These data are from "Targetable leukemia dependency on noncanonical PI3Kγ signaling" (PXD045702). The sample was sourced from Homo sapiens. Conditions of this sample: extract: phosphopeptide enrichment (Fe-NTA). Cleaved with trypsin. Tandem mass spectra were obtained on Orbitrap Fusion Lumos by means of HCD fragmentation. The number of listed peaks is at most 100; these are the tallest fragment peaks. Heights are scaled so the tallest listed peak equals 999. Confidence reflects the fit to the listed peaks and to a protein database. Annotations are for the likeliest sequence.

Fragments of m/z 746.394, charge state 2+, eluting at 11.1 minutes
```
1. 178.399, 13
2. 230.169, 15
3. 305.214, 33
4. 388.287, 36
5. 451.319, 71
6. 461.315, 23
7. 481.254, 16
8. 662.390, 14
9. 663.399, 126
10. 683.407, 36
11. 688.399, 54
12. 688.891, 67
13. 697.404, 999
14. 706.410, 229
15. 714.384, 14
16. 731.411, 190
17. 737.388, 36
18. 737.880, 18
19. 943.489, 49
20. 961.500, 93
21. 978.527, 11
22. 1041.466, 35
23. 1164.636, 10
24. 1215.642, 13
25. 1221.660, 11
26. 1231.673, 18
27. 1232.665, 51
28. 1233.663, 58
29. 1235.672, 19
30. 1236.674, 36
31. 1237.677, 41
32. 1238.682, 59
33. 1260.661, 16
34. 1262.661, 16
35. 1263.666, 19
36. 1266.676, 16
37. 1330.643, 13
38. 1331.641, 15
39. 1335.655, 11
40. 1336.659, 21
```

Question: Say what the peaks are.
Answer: 451.319 y1 +K(tmtpro), 663.399 y3 +PD, 461.315 b1 +(tmtpro)-R, 662.390 b3 +SN, 1041.466 b6 +S(ph)PD, 731.411 b4-H3PO4, 943.489 b6-H3PO4, 697.404 parent-H3PO4^2+, 737.388 parent-H2O^2+, 737.880 parent-NH3^2+, 305.214 cleaved tag

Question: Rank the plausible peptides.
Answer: (tmtpro)-RSNS(ph)PDK(tmtpro)
Match probability: 98%

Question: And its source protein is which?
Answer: Coiled-coil domain-containing protein 6 (CCDC6, Q16204), residues 416 to 422.

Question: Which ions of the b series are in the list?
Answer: b1, b3 and b6.

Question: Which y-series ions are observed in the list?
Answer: y1 and y3.